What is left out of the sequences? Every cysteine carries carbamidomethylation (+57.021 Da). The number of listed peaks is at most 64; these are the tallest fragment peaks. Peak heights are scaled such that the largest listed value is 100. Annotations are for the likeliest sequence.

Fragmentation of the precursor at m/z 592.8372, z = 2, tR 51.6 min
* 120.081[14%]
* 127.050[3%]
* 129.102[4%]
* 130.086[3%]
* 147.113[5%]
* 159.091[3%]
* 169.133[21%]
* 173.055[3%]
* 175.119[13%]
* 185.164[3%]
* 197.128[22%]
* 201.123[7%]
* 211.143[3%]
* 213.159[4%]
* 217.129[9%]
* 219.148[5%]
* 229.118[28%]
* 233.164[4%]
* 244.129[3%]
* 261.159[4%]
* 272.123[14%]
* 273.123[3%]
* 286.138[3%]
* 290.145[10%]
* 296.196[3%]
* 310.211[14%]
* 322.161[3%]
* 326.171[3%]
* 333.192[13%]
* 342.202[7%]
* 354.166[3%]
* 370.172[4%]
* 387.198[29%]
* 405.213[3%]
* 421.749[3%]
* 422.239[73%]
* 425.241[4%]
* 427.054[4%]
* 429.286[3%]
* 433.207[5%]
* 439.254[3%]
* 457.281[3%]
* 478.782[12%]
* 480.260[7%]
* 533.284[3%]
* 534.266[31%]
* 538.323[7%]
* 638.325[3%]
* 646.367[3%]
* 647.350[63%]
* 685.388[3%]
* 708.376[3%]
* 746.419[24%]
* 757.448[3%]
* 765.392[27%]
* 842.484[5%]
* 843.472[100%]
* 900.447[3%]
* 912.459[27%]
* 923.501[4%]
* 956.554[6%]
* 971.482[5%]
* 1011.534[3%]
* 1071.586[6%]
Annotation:
m/z 175.12: y1
m/z 290.15: y2
m/z 387.20: y3
m/z 534.27: y4
m/z 647.35: y5
m/z 746.42: y6
m/z 843.47: y7
m/z 422.24: y7 2+
m/z 956.55: y8
m/z 478.78: y8 2+
m/z 1071.59: y9
m/z 229.12: b2
m/z 342.20: b3
m/z 439.25: b4
m/z 538.32: b5
m/z 370.17: y3-NH3
m/z 201.12: a2
m/z 169.13: int. PV-CO
m/z 185.16: int. VL-CO
m/z 197.13: int. PV
m/z 211.14: int. LP
m/z 213.16: int. VL
m/z 233.16: int. LF-CO
m/z 261.16: int. LF
m/z 310.21: int. LPV
m/z 326.17: int. DLP
m/z 425.24: int. DLPV
m/z 457.28: int. PVLF
m/z 120.08: imm. F
Call: LDLPVLFPN[Deamidated]R
Reliability: confident
Mods: deamidation on N9
Formula: C56H89N13O15
Explained intensity: 73%
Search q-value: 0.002
Precursor neutral mass: 1183.660 Da
Order not fixed by the main ion series: none

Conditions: Acquisition details: instrument Orbitrap Fusion ETD, fragmentation HCD. The peptides are synthetic standards.